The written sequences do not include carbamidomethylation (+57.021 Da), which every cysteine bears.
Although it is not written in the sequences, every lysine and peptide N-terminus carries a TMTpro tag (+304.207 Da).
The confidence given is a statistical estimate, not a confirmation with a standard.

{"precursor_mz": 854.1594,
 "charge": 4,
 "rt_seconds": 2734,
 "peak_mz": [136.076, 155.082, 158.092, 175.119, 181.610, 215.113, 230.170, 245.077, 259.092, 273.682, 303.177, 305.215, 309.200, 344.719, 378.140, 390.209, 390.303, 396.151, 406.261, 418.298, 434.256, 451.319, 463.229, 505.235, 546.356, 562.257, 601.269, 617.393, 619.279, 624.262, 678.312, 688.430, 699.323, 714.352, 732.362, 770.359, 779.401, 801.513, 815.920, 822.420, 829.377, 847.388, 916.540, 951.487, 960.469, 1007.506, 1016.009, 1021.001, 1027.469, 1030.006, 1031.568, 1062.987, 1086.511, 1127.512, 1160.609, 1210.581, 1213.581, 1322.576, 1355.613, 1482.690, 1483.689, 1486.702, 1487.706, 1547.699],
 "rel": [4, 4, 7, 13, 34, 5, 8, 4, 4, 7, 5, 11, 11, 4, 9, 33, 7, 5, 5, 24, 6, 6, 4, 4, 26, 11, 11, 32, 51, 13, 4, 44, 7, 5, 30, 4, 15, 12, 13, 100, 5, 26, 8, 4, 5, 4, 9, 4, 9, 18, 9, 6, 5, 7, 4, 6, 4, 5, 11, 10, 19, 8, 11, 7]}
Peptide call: LQAALDDEEAGGRPAMEPGN(-nh3)GSLDLGGDSAGR
Confidence: moderate
Assigned peaks:
* 155.082 = int(PG)
* 158.092 = y1-NH3+
* 175.119 = y1+
* 215.113 = y2-NH3+
* 245.077 = int(DE)
* 259.092 = int(EE)
* 303.177 = y3+
* 305.215 = cleaved tag
* 390.209 = y4+
* 390.303 = a1+
* 396.151 = int(PGN(-nh3)GS)
* 418.298 = b1+
* 505.235 = y5+
* 546.356 = b2+
* 562.257 = y6+
* 601.269 = y13++
* 617.393 = b3+
* 619.279 = y7+
* 678.312 = y15++
* 688.430 = b4+
* 714.352 = y8-H2O+
* 732.362 = y8+
* 801.513 = b5+
* 815.920 = b13++
* 829.377 = y9-H2O+
* 847.388 = y9+
* 916.540 = b6+
* 960.469 = y10+
* 1021.001 = b17-H2O++
* 1027.469 = y22++
* 1030.006 = b17++
* 1031.568 = b7+
* 1062.987 = y23++
* 1086.511 = y12-H2O+
* 1127.512 = y24++
* 1160.609 = b8+
* 1355.613 = y15+
* 1547.699 = b29-NH3++

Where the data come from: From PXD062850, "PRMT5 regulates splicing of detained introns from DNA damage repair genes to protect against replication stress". Taxon: Homo sapiens. Sample details: material: Merkel cell carcinoma cells. Digestion: trypsin. For these measurements the instrument was Orbitrap Eclipse and fragmentation was done by HCD.